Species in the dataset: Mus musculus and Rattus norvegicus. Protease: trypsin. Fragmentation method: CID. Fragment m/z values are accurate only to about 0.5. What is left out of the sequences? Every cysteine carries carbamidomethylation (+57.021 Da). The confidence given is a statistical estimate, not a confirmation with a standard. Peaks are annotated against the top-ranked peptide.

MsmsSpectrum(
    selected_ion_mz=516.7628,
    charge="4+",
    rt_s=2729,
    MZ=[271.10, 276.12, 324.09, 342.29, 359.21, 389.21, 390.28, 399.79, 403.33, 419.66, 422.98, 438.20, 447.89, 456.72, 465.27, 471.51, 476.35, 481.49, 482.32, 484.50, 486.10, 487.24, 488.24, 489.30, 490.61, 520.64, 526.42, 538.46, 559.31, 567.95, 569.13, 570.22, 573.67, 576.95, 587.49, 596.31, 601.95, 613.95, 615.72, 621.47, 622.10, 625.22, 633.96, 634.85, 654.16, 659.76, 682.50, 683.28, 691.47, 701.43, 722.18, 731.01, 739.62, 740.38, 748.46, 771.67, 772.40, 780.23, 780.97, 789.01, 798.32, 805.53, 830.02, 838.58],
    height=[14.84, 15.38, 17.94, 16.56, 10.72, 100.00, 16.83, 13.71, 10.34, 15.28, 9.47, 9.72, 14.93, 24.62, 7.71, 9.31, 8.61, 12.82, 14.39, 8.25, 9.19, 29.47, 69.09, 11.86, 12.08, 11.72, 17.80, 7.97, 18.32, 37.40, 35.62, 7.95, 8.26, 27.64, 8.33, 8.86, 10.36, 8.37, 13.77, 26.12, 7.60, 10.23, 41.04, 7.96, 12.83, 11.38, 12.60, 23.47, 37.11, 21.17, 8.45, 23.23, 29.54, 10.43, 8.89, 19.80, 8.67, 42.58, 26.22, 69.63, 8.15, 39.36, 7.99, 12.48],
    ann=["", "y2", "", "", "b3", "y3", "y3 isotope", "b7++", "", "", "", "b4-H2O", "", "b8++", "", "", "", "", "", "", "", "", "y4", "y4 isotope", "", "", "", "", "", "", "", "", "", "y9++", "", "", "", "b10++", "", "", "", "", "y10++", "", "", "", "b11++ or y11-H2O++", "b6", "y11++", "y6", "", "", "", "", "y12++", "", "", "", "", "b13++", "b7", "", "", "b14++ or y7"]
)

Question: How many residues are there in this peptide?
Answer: Residues: 17.

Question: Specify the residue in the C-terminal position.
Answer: R (arginine).

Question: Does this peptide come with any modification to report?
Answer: Modifications to report: none.

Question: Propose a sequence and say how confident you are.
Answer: SDRPLNDNQWHNVVITR - confident, 99%